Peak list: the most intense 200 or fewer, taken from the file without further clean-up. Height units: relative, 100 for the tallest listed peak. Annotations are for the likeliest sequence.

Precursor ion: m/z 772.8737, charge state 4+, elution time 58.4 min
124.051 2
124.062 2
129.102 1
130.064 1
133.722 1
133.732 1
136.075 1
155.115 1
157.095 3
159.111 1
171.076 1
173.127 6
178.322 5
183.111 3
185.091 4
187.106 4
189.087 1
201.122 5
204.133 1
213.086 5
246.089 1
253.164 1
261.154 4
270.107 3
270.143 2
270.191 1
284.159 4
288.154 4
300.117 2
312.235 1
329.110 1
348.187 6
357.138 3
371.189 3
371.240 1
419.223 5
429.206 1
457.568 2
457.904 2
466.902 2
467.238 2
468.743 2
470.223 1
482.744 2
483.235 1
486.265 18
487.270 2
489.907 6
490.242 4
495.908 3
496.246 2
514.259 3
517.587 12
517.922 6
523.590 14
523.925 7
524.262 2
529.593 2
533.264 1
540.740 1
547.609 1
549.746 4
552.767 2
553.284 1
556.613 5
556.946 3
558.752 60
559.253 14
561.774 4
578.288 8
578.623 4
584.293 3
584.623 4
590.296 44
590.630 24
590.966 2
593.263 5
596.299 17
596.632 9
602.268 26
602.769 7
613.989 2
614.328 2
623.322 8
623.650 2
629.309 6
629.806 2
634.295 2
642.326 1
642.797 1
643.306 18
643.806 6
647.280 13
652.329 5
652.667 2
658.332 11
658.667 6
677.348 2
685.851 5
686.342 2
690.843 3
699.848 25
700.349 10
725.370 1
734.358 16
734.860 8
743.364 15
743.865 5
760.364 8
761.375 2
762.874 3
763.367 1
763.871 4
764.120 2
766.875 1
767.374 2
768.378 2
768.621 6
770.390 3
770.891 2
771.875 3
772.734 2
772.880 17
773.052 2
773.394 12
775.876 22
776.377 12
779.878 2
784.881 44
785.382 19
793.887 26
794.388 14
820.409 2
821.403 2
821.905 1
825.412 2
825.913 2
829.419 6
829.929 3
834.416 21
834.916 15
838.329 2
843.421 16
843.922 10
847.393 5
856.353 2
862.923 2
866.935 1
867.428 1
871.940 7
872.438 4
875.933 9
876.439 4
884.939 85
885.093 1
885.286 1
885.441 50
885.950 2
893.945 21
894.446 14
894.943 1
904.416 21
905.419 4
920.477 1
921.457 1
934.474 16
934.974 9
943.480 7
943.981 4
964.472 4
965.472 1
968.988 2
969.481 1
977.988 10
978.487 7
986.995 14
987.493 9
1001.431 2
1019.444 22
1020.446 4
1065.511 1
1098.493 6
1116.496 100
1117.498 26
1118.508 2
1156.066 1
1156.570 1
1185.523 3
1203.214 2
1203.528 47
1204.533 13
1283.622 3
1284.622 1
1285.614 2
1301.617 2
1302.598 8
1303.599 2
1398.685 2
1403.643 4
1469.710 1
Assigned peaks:
y2	204.13
y3	261.15
y4	348.19
y5	419.22
y6	647.28
y7	760.36
y8	847.39
y9	904.42
y10	1019.44
y11	1116.50
y11 2+	558.75
y12	1203.53
y12 2+	602.27
y13	1302.60
y14	1403.64
b2	270.19
b3	371.24
b4	486.27
b5	623.32
b6	770.39
b8	964.47
b8 2+	482.74
b9	1065.51
b9 2+	533.26
b10 2+	561.77
b11	1285.61
b11 2+	643.31
b11 3+	429.21
b12	1398.69
b12 2+	699.85
b12 3+	466.90
b13 2+	743.36
b13 3+	495.91
b14 2+	793.89
b14 3+	529.59
b15 2+	843.42
b16 2+	893.95
b16 3+	596.30
b17 2+	943.48
b18 2+	987.00
b18 3+	658.33
y1-H2O	129.10
y2-NH3	187.11
y10-H2O	1001.43
y11-H2O	1098.49
y11-H2O 2+	549.75
y12-H2O	1185.52
y12-H2O 2+	593.26
y13-H2O 2+	642.80
b2-NH3	253.16
b10-H2O 2+	552.77
b11-H2O 2+	634.30
b12-H2O 2+	690.84
b13-H2O 2+	734.36
b14-H2O 2+	784.88
b15-H2O 2+	834.42
b16-H2O 2+	884.94
b17-H2O 2+	934.47
b18-H2O 2+	977.99
b22-H2O 2+	1156.07
prec-H2O 4+	768.38
prec-NH3 4+	768.62
internal SP-CO	157.10
internal ST-H2O	171.08
internal IS-CO	173.13
internal IS-H2O	183.11
internal SP	185.09
internal ST	189.09
internal IS	201.12
internal PD	213.09
internal PDG	270.11
internal STV-H2O	270.14
internal VSP	284.16
internal STV	288.15
internal SPD	300.12
internal SPDG	357.14
internal PDGSL	470.22
imm Y	136.08
b12 3+ isotope	467.24
b4 isotope	487.27
b13 3+ isotope	496.25
y11 2+ isotope	559.25
b16 3+ isotope	596.63
y12 2+ isotope	602.77
b11 2+ isotope	643.81
b18 3+ isotope	658.67
b12 2+ isotope	700.35
b13-H2O 2+ isotope	734.86
b13 2+ isotope	743.87
b14-H2O 2+ isotope	785.38
b14 2+ isotope	794.39
b15-H2O 2+ isotope	834.92
b15 2+ isotope	843.92
b16-H2O 2+ isotope	885.44
b16-H2O 2+ 2nd isotope	885.95
b16 2+ isotope	894.45
b16 2+ 2nd isotope	894.94
y9 isotope	905.42
b17-H2O 2+ isotope	934.97
b17 2+ isotope	943.98
b8 isotope	965.47
b18-H2O 2+ isotope	978.49
b18 2+ isotope	987.49
y10 isotope	1020.45
y11 isotope	1117.50
y11 2nd isotope	1118.51
b22-H2O 2+ isotope	1156.57
y12 isotope	1204.53
y13 isotope	1303.60
Match: LRTN(deam)HFGHTGYISTVTVSPDGSLC(nem)ASGGK (firm)
PTMs: deamidation on N4 and N-ethylmaleimide on C24; Formula: C133H206N38O45S; Calculated mass: 3087.4720 Da; Stretches of unproven order: L1-R2, G7-H8, G28-K29

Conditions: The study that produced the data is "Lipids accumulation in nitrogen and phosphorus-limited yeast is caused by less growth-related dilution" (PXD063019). Organisms in this study: Yarrowia lipolytica and Rhodotorula toruloides. Sample details: strain: IFO0880; material: cells; method: label-free data-dependent acquisition, Orbitrap Fusion Lumos. Peptides were generated by digestion with trypsin. Fragmentation technique: HCD.